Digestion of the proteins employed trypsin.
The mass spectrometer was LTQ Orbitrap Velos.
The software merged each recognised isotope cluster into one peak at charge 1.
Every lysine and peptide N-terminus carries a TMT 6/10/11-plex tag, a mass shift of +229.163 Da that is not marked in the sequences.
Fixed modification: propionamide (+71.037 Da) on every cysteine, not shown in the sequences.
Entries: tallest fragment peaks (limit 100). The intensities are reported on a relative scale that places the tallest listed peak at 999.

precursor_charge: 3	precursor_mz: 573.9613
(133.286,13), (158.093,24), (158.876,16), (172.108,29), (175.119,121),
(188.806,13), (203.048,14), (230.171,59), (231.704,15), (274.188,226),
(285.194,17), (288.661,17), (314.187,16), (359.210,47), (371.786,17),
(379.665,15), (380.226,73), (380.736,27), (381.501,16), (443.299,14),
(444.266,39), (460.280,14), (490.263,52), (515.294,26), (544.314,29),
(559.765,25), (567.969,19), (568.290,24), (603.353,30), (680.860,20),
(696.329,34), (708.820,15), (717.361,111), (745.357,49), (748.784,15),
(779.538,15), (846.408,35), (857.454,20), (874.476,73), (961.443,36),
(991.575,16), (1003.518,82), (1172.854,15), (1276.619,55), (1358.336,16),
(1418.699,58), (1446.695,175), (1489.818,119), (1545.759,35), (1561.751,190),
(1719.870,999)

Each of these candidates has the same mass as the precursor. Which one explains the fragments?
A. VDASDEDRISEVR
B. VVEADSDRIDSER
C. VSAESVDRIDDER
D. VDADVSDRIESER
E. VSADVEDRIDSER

It's A: VDASDEDRISEVR. Matched b and y ions per candidate: 17 for A, 3 for B, 3 for C, 6 for D and 4 for E.

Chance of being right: 99%
Assignments: y1 (175.119), y2 (274.188), y4 (490.263), y5 (603.353), y6++ (380.226), y7 (874.476), y8 (1003.518), y9++ (559.765), y11 (1276.619), y12++ (696.329), b2 (444.266), b3 (515.294), b5 (717.361), b6 (846.408), b7 (961.443), b11 (1446.695), b12 (1545.759), y1-NH3 (158.093), y7-NH3 (857.454), a11 (1418.699), parent-H2O+++ (567.969), parent-NH3+++ (568.290), parent (1719.870), intact tag (230.171)